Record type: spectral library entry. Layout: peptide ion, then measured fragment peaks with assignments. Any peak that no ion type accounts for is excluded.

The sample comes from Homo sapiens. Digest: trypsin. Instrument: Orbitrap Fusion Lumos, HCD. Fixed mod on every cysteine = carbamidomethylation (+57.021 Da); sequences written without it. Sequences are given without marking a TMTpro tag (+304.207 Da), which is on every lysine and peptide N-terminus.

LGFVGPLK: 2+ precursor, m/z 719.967
(120.081) 306 immonium F
(305.215) 492 intact tag
(390.304) 184 a1
(418.299) 780 b1
(451.321) 999 y1
(475.321) 244 b2
(564.405) 114 y2
(594.395) 293 a3
(622.390) 647 b3
(661.459) 462 y3
(710.960) 64 prec-18^2
(778.480) 345 b5
(817.550) 320 y5
(964.620) 117 y6
(988.618) 216 b7
(1021.639) 418 y7
Probability correct: 99%

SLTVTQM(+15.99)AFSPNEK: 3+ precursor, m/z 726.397
(120.081) 99 immonium F
(157.097) 29 SP-28 internal
(167.081) 36 SP-18 internal
(184.108) 47 PN-28 internal
(185.092) 23 SP internal
(191.085) 92 M(+15.99)A-28 internal
(212.103) 154 PN internal
(219.080) 119 M(+15.99)A internal
(230.113) 205 TQ internal
(235.108) 51 FS internal
(276.101) 76 QM(+15.99) internal
(305.215) 101 intact tag
(306.145) 28 AFS internal
(341.146) 51 PNE internal
(347.138) 46 QM(+15.99)A internal
(366.148) 31 M(+15.99)AF internal
(377.149) 73 TQM(+15.99) internal
(387.720) 100 y4-17^2
(392.247) 100 b1
(396.233) 364 y4^2
(431.235) 26 y5-17^2
(439.749) 79 y5^2
(448.186) 35 TQM(+15.99)A internal
(451.320) 408 y1
(453.180) 22 M(+15.99)AFS internal
(477.335) 20 a2
(505.331) 167 b2
(562.352) 77 y2-18
(580.363) 289 y2
(588.368) 152 b3-18
(606.379) 492 b3
(677.379) 67 y3-17
(677.452) 59 a4
(687.436) 169 b4-18
(694.406) 277 y3
(705.447) 701 b4
(773.448) 23 y4-18
(774.434) 38 y4-17
(788.485) 166 b5-18
(791.458) 999 y4
(806.495) 313 b5
(860.479) 41 y5-18
(878.490) 553 y5
(906.560) 26 a6
(916.543) 98 b6-18
(934.553) 276 b6
(1007.549) 25 y6-18
(1008.541) 27 y6-17
(1017.590) 57 b7-64
(1025.559) 168 y6
(1081.586) 73 b7
(1088.628) 43 b8-64
(1089.629) 55 b8-64+i
(1096.595) 65 y7
(1152.626) 97 b8
(1179.632) 21 y8-64
(1299.692) 36 b9
(1386.725) 30 b10
Probability correct: 99%

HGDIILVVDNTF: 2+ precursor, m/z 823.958
(120.081) 43 immonium F
(166.086) 37 y1
(171.149) 36 VV-28 internal
(185.165) 52 LV-28 internal
(188.103) 64 NT-28 internal
(199.144) 26 VV internal
(213.159) 51 LV internal
(215.102) 37 VD internal
(216.097) 132 NT internal
(227.175) 35 II internal
(230.077) 84 DN internal
(249.123) 132 y2-18
(267.134) 123 y2
(305.214) 36 intact tag
(313.114) 53 DNT-18 internal
(314.171) 44 VVD internal
(329.145) 80 VDN internal
(331.125) 99 DNT internal
(363.166) 109 y3-18
(364.150) 116 y3-17
(381.176) 34 y3
(414.280) 25 a1
(427.255) 24 LVVD internal
(430.193) 68 VDNT internal
(442.274) 142 b1
(477.291) 999 b6^2
(478.192) 62 y4-18
(479.177) 89 y4-17
(499.294) 32 b2
(526.824) 127 b7^2
(577.262) 55 y5-18
(578.245) 53 y5-17
(614.322) 546 b3
(633.872) 33 b9^2
(699.413) 50 a4
(727.406) 661 b4
(812.496) 72 a5
(840.490) 835 b5
(925.578) 74 a6
(953.573) 810 b6
(1024.648) 61 a7
(1052.642) 521 b7
(1151.712) 89 b8
(1266.739) 117 b9
Probability correct: 99%

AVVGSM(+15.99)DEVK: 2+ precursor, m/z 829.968
(305.215) 41 intact tag
(348.257) 33 a1
(376.252) 158 b1
(447.326) 40 a2
(451.321) 168 y1
(475.320) 185 b2
(546.394) 45 a3
(550.389) 63 y2
(574.389) 142 b3
(631.410) 35 b4
(661.422) 14 y3-18
(679.432) 92 y3
(690.448) 21 a5
(718.442) 34 b5
(794.459) 40 y4
(797.969) 999 prec-64^2
(801.480) 14 b6-64
(820.962) 30 prec-18^2
(865.479) 12 b6
(877.496) 24 y5-64
(916.506) 69 b7-64
(941.494) 12 y5
(964.527) 23 y6-64
(980.505) 44 b7
(1021.549) 128 y7-64
(1028.525) 15 y6
(1045.548) 55 b8-64
(1085.547) 70 y7
(1109.546) 43 b8
(1120.617) 93 y8-64
(1144.617) 52 b9-64
(1184.615) 50 y8
(1208.616) 39 b9
(1219.686) 51 y9-64
(1283.683) 29 y9
Probability correct: 99%